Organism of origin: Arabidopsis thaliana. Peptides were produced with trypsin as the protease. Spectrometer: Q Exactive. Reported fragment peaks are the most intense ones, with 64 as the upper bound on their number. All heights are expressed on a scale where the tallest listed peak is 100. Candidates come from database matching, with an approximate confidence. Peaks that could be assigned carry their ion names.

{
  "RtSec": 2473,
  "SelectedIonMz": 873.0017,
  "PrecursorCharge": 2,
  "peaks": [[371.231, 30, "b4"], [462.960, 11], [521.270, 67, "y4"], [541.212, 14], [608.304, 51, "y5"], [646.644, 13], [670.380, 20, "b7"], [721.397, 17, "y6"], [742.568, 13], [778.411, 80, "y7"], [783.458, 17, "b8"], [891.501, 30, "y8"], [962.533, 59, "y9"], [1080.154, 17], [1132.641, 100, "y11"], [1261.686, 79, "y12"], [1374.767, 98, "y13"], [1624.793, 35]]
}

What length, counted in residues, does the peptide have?
Length: 17 residues.

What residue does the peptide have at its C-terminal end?
The residue is lysine (K).

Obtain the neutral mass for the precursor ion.
1743.989 Da, calculated as (m/z − 1.00728) × 2.

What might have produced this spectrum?
SLAVLEGIAIGISPNYK
Posterior probability: 99%

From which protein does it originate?
Uncharacterized aarF domain-containing protein kinase At1g71810, chloroplastic (At1g71810, Q94BU1), residues 459 to 475; number of other genes with the same peptide: 3.

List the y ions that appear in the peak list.
y4, y5, y6, y7, y8, y9, y11, y12 and y13.

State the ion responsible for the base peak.
Identity of m/z 1132.641: y11 - the last 11 residues (GIAIGISPNYK), charge 1+.

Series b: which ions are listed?
b4, b7 and b8.